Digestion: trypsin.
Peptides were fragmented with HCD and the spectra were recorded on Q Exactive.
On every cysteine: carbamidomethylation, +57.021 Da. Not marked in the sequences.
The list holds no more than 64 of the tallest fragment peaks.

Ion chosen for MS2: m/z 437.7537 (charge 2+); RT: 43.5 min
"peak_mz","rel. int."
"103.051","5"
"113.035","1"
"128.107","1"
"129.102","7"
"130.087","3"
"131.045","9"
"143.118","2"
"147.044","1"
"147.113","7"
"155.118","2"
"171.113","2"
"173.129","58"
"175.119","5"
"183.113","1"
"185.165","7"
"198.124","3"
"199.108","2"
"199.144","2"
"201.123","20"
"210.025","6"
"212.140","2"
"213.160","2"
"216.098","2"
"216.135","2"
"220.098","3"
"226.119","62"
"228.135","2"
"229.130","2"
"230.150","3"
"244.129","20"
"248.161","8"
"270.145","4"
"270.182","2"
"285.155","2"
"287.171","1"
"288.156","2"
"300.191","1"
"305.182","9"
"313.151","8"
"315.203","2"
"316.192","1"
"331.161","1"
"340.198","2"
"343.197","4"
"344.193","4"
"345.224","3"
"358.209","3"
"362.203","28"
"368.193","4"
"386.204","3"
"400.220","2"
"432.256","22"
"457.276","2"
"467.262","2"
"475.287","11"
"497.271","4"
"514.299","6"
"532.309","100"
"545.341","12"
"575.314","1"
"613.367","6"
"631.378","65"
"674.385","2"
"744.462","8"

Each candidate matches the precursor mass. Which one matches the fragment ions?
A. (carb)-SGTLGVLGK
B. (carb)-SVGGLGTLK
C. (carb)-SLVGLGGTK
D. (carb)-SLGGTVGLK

It is C, (carb)-SLVGLGGTK.

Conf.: fairly high, 90%
What each peak is:
  103.051 a1
  129.102 y1-H2O
  130.087 y1-NH3
  131.045 b1
  143.118 int(GL-CO)
  147.113 y1
  171.113 int(GL)
  185.165 int(LV-CO)
  213.160 int(LV)
  216.098 int(GGT)
  216.135 a2
  226.119 b2-H2O
  228.135 int(GLG)
  230.150 y2-H2O
  244.129 b2
  248.161 y2
  270.182 int(LVG)
  285.155 int(GLGG)
  287.171 y3-H2O
  288.156 y3-NH3
  305.182 y3
  315.203 a3
  316.192 y7++
  343.197 b3
  344.193 y4-H2O
  362.203 y4
  400.220 b4
  457.276 y5-H2O
  475.287 y5
  514.299 y6-H2O
  532.309 y6
  613.367 y7-H2O
  631.378 y7
  744.462 y8